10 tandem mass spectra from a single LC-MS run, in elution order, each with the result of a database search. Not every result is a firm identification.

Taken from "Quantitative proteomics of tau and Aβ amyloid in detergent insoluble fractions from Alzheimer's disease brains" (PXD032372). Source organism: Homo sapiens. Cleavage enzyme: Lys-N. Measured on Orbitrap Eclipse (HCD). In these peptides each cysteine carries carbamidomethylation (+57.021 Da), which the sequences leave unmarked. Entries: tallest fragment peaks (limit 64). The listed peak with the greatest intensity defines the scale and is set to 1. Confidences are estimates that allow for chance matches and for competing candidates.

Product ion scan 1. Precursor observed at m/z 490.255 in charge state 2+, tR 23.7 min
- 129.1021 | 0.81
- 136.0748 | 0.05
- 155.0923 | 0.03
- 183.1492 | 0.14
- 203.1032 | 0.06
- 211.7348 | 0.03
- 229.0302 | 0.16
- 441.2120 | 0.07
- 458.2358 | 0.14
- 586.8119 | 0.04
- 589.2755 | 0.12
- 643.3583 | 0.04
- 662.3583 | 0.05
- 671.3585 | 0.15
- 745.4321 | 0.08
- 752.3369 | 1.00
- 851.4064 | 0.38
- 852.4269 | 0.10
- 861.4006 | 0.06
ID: KVYMPREG, very high, 98%
Fragment annotation: 136.0748: imm. Y, 441.2120: y4-NH3, 458.2358: y4, 589.2755: y5, 752.3369: y6, 851.4064: y7

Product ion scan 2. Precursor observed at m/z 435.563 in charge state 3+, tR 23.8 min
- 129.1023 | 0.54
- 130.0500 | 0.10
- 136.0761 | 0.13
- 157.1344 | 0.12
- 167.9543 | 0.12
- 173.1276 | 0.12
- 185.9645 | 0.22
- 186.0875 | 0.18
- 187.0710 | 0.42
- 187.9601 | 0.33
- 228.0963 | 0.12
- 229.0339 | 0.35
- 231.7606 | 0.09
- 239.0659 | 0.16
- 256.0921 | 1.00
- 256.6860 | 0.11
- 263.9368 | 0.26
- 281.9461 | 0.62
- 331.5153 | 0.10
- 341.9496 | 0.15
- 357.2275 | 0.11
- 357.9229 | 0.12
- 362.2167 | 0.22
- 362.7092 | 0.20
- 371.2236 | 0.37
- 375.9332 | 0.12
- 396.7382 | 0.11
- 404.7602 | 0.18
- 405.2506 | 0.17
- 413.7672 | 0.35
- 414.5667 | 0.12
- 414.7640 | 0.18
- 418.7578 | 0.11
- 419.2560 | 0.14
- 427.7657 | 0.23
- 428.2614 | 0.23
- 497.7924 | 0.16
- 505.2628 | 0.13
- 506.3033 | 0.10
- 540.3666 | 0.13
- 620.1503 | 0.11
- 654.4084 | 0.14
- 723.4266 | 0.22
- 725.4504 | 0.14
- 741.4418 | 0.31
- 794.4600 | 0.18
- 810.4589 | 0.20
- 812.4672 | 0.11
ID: none found

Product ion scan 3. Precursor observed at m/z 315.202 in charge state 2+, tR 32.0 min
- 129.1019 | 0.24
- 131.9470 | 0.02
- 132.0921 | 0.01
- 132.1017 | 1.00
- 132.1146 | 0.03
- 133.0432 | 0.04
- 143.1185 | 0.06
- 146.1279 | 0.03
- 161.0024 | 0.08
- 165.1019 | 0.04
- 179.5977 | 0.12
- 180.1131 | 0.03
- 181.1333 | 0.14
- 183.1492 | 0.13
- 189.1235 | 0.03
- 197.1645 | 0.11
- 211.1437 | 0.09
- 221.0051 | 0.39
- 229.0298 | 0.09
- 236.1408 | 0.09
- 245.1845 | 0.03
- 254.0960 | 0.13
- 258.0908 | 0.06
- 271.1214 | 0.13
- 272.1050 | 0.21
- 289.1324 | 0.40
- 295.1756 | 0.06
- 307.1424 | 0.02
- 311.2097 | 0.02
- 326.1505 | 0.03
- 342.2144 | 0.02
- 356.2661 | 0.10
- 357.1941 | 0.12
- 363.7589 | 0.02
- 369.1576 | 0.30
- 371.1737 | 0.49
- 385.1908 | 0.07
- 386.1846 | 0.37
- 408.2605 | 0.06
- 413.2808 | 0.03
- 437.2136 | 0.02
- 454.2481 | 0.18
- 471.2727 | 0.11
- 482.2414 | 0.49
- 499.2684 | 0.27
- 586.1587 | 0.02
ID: KGGVVGI, very low, 35%
Fragment annotation: 132.1017: y1, 189.1235: y2, 342.2144: b4

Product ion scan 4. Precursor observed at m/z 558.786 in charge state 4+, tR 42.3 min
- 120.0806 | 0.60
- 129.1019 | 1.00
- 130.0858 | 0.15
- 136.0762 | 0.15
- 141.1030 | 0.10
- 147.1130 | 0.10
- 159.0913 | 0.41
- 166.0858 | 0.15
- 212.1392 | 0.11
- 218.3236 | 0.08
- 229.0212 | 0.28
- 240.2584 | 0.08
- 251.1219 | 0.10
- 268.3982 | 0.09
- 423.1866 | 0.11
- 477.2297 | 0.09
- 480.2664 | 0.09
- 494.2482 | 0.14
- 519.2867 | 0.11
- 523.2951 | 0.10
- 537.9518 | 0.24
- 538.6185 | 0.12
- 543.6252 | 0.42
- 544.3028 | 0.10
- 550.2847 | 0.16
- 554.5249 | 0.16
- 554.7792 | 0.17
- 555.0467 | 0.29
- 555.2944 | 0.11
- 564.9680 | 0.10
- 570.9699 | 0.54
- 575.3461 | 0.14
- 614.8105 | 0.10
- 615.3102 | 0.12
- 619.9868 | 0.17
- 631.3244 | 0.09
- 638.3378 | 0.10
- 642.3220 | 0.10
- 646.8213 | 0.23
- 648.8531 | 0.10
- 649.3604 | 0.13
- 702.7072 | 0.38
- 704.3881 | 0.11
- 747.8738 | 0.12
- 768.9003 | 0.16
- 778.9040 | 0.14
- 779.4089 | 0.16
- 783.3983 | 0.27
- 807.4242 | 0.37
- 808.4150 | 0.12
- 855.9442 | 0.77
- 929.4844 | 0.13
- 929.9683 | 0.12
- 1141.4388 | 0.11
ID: KDMFPGPYPRTPEERAAAAK, high, 90%
Fragment annotation: 120.0806: imm. F, 129.1019: y1-H2O, 130.0858: y1-NH3, 136.0762: imm. Y, 147.1130: y1, 538.6185: y15^3, 554.5249: precursor-NH3^4, 554.7792: precursor-NH3^4 iso1, 570.9699: y16^3, 619.9868: y17^3, 648.8531: y12^2, 649.3604: y12^2 iso1, 807.4242: y15^2, 855.9442: y16^2, 929.4844: y17^2

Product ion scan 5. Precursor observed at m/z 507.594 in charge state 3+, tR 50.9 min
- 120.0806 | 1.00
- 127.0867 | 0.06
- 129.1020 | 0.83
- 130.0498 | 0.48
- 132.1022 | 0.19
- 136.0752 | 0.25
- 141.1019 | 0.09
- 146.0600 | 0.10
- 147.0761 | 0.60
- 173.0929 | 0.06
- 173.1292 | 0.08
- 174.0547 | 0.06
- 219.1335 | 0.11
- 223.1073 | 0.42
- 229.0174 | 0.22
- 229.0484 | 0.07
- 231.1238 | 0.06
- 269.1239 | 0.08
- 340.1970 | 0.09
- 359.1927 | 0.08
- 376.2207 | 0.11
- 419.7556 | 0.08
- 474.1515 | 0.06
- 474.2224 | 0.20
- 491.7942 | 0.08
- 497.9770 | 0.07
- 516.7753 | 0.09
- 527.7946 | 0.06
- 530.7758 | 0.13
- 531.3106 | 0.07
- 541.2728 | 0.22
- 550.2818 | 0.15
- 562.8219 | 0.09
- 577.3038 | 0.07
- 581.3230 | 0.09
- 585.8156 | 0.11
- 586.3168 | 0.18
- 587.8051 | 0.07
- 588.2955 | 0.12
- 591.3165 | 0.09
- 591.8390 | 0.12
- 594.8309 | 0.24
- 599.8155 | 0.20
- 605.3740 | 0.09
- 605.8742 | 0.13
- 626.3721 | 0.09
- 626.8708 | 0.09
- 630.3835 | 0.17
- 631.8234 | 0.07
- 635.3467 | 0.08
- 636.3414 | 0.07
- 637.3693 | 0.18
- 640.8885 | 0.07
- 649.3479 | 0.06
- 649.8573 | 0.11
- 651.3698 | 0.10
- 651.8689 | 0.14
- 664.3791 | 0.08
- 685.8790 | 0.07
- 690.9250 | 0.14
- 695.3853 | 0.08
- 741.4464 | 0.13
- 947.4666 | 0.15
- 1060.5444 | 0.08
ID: KREFGEEALNSLQ, high, 90%
Fragment annotation: 120.0806: imm. F, 130.0498: y1-NH3, 147.0761: y1, 530.7758: b9^2, 587.8051: b10^2, 947.4666: b8, 1060.5444: b9

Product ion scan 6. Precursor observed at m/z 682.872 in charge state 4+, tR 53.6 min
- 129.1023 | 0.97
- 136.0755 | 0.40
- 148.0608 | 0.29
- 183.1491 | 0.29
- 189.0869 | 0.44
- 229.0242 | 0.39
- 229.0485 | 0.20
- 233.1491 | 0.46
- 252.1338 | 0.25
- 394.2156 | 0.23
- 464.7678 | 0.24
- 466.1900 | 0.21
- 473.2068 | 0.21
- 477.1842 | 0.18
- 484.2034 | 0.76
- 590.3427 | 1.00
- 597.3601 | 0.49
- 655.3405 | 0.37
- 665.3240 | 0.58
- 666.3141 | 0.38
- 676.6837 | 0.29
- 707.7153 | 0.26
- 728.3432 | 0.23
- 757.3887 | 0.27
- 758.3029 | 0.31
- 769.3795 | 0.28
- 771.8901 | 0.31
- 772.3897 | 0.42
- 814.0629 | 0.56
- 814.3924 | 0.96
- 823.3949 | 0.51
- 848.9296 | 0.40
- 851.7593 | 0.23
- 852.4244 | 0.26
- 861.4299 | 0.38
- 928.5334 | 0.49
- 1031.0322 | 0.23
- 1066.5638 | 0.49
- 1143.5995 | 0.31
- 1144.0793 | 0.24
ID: KQHPVPPPAQNQNQVRSPGAPGPLTL, low, 60%
Fragment annotation: 233.1491: y2, 252.1338: internal PGP, 394.2156: b3, 590.3427: b5, 597.3601: y6, 1031.0322: b19^2, 1066.5638: b20^2, 1143.5995: b22^2

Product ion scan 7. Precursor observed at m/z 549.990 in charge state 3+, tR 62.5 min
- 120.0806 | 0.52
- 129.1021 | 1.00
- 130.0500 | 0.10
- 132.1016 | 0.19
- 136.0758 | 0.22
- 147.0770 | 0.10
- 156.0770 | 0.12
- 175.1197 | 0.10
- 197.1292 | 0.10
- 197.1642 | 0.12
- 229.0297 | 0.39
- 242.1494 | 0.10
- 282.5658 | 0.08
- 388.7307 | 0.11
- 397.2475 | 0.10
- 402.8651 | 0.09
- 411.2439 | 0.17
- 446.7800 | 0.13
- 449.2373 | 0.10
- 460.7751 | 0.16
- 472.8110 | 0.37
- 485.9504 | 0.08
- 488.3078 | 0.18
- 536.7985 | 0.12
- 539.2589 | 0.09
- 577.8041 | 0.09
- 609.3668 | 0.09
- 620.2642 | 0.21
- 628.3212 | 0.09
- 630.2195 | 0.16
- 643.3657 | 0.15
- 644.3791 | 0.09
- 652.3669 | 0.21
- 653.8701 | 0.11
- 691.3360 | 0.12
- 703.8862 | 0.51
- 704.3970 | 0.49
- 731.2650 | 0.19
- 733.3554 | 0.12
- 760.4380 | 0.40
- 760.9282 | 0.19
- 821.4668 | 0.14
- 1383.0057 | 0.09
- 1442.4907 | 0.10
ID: not identified

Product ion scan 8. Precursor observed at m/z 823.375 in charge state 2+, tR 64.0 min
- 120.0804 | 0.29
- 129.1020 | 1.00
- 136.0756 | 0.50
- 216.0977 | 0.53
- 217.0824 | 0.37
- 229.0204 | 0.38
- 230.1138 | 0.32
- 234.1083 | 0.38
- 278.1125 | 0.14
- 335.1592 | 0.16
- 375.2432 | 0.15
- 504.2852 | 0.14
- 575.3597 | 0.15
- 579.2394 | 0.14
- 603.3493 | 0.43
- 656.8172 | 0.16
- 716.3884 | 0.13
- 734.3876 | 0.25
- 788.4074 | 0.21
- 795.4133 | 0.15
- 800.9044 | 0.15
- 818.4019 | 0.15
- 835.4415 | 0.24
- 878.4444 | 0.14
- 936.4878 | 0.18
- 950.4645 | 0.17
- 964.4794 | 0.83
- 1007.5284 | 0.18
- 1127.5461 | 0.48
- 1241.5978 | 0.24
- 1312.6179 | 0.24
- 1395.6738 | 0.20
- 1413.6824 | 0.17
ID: unidentified

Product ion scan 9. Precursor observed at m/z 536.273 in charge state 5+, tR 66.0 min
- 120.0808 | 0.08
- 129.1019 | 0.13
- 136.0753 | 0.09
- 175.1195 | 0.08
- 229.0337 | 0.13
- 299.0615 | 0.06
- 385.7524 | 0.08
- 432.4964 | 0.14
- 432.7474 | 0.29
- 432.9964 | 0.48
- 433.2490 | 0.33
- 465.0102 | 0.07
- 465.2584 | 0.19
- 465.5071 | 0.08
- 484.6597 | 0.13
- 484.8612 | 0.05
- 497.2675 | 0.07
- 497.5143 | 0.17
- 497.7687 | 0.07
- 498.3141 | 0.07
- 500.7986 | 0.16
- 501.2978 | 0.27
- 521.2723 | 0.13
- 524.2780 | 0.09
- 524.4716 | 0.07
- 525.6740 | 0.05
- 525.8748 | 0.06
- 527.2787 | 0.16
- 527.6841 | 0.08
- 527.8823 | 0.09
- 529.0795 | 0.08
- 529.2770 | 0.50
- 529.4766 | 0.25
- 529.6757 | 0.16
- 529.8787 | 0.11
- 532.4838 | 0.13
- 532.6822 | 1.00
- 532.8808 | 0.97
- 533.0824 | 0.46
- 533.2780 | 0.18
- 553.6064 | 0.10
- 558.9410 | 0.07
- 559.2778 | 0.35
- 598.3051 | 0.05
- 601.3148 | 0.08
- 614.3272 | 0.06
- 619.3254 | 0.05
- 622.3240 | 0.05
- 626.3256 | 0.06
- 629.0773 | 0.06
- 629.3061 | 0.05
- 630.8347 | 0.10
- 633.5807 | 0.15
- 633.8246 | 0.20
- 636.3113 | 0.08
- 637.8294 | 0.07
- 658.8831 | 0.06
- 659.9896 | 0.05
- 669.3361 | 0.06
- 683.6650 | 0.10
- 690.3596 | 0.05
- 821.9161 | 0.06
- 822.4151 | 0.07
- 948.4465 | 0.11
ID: none found

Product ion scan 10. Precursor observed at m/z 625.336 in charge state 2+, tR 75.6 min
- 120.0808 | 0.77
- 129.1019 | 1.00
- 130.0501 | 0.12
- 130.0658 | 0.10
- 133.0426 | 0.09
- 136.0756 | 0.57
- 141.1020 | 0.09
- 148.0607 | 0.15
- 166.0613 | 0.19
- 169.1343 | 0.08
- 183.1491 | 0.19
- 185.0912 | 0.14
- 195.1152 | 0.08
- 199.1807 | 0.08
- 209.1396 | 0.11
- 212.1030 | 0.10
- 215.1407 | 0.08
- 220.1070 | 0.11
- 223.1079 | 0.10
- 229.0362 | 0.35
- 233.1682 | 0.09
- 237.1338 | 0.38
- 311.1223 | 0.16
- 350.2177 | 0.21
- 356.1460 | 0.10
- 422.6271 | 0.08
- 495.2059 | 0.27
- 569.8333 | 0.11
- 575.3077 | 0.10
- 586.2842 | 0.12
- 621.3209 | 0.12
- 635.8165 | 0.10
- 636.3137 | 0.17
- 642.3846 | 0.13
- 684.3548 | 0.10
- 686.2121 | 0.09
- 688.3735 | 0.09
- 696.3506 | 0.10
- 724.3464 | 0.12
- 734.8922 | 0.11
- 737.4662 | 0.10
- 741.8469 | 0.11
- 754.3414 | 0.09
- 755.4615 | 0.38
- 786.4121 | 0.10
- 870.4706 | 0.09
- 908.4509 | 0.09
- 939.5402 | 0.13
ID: KDATLLLPSYE, high, 90%
Fragment annotation: 130.0501: y1-H2O, 136.0756: imm. Y, 148.0607: y1, 311.1223: y2, 495.2059: y4, 642.3846: b6, 737.4662: b7-H2O, 755.4615: b7, 939.5402: b9